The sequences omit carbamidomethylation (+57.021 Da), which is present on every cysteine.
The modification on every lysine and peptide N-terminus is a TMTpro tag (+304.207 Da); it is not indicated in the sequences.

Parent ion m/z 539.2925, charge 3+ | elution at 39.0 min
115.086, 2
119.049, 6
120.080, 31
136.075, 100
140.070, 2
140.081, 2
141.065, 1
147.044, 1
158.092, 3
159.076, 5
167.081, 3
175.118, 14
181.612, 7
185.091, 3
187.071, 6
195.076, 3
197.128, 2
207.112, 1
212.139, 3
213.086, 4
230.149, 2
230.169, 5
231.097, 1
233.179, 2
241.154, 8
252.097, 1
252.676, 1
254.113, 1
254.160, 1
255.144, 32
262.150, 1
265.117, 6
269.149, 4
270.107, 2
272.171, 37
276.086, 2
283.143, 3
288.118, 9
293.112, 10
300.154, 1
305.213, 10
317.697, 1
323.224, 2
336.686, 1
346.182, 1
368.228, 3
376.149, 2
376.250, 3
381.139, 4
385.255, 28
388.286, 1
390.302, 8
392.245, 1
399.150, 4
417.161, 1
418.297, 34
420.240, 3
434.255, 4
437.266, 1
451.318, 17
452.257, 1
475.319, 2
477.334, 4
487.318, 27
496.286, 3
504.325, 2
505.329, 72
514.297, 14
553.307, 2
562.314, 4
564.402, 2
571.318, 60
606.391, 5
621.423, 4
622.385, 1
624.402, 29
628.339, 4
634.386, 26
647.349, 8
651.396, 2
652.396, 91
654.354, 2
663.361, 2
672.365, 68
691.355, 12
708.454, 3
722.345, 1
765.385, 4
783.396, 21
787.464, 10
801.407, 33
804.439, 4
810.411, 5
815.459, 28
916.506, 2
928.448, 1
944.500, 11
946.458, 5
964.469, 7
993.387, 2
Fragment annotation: 175.118 y1 +R; 272.171 y2 +P; 385.255 y3 +I; 514.297 y4 +E; 571.318 y5 +G; 672.365 y6 +T; 336.686 y6^2; 801.407 y7 +E; 964.469 y8 +Y; 418.297 b1 +L; 505.329 b2 +S; 652.396 b3 +F; 815.459 b4 +Y; 944.500 b5 +E; 158.092 y1-NH3; 254.160 y2-H2O; 255.144 y2-NH3; 368.228 y3-NH3; 496.286 y4-H2O; 553.307 y5-H2O; 654.354 y6-H2O; 783.396 y7-H2O; 946.458 y8-H2O; 487.318 b2-H2O; 634.386 b3-H2O; 390.302 a1; 477.334 a2; 624.402 a3; 787.464 a4; 916.506 a5; 141.065 int. TG-H2O; 159.076 int. TG; 187.071 int. GE; 213.086 int. ET-H2O; 231.097 int. ET; 265.117 int. YE-CO; 270.107 int. ETG-H2O; 288.118 int. ETG; 293.112 int. YE; 300.154 int. GEI; 417.161 int. ETGE; 120.080 Imm-F; 136.075 Imm-Y; 305.213 whole tag
Top candidate: LSFYETGEIPR, very high
Modified residues: only the fixed ones | Formula: C68[13C]7H115N15[15N]2O22 | Precursor mass error: -1.3 ppm | Explained intensity: 83% | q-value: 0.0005 | Observed mass: 1614.856 Da

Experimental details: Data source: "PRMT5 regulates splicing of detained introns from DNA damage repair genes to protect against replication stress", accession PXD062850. Source organism: Homo sapiens. The study asks why Merkel cell carcinoma cells are sensitive to PRMT5 inhibition. Cells were treated with a PRMT5 inhibitor for 4, 8 or 12 days and profiled by multiplexed TMT proteomics, alongside CRISPR screening and transcriptome analysis of detained intron splicing. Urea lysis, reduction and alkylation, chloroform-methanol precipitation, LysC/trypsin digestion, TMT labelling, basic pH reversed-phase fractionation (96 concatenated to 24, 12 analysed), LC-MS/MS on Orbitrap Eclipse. Experimental condition: material: Merkel cell carcinoma cells. Digestion was done with trypsin. The peptide ions were fragmented by HCD; the mass spectrometer was Orbitrap Eclipse.